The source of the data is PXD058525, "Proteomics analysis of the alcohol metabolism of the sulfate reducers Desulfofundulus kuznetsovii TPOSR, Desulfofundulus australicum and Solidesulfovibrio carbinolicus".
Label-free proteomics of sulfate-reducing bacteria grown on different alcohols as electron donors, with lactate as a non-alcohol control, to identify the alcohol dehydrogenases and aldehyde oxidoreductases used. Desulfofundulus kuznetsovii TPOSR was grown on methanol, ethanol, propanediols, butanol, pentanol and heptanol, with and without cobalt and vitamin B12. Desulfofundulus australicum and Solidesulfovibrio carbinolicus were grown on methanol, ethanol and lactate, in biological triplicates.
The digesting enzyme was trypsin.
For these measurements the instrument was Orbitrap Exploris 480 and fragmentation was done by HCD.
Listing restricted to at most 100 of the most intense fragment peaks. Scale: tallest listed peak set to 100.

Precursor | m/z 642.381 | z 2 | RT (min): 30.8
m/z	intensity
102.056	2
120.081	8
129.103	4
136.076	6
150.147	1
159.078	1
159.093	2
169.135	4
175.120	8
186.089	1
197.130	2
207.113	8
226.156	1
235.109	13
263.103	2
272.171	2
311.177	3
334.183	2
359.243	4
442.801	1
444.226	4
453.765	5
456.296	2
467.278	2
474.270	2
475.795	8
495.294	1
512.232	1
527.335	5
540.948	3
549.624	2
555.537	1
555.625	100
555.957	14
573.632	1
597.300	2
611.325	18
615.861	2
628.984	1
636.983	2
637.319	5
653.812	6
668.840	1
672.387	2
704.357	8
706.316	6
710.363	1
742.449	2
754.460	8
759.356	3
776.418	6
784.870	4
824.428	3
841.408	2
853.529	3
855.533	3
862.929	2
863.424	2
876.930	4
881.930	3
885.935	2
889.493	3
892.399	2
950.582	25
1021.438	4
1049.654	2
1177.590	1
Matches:
- AYVPVNLAALPR	0.99
Monoisotopic mass: 1282.7398 Da | Share of listed intensity explained: 25% | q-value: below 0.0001 | Precursor neutral mass: 1282.747 Da | Residues whose order the peaks leave open: A1-Y2, N6-L7, A9-L10
What each peak is: 136.08: imm Y; 175.12: y1; 207.11: a2; 235.11: b2; 272.17: y2; 456.30: y4; 467.28: y9-NH3^2; 475.80: y9^2; 495.29: int. PVNLA; 527.34: y5; 754.46: y7; 853.53: y8; 950.58: y9; 1049.65: y10
Probable co-eluting peptide: FDTRADWEIYRDLAR [z=3] - 263.10: b2; 359.24: y3; 474.27: y4; 706.32: b6; 892.40: b7; 1021.44: b8